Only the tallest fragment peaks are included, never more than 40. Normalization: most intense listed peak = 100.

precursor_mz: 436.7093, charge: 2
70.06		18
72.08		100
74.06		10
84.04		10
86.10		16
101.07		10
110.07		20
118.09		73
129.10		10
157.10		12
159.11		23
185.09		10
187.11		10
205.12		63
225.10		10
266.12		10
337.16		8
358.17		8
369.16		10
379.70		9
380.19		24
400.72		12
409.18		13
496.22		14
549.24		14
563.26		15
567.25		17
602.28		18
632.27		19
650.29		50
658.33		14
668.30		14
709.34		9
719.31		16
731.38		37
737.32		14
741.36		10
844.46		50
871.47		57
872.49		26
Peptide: SPSHSATSV
Confidence: very strong
Theoretical neutral mass: 871.4036 Da; Precursor mass error: +0.6 ppm; Matched intensity: 53%; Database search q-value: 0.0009; From protein: Phosphatidylinositol-3-phosphate phosphatase MTMR1 (MTMR1, Q13613); Location: 653-661; Measured neutral mass: 871.404 Da; Order not fixed by the main ion series: S1-P2, S3-H4
Fragment ions: 72.08 Imm-V | 118.09 y1 | 205.12 y2 | 650.29 b7-H2O | 110.07 Imm-H | 70.06 Imm-P | 567.25 b6 | 549.24 b6-H2O | 496.22 b5 | 737.32 b8-H2O | 668.30 b7 | 409.18 b4 | 157.10 a2 | 187.11 y2-H2O | 369.16 b8-H2O++ | 225.10 SH internal | 74.06 Imm-T | 185.09 b2

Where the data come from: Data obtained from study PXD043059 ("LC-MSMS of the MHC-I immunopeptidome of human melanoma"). Taxonomy: Homo sapiens. Conditions of this sample: extract: MHC class I immunoprecipitated peptides. No enzymatic digestion preceded the measurement of these peptides. The instrument was orbitrap.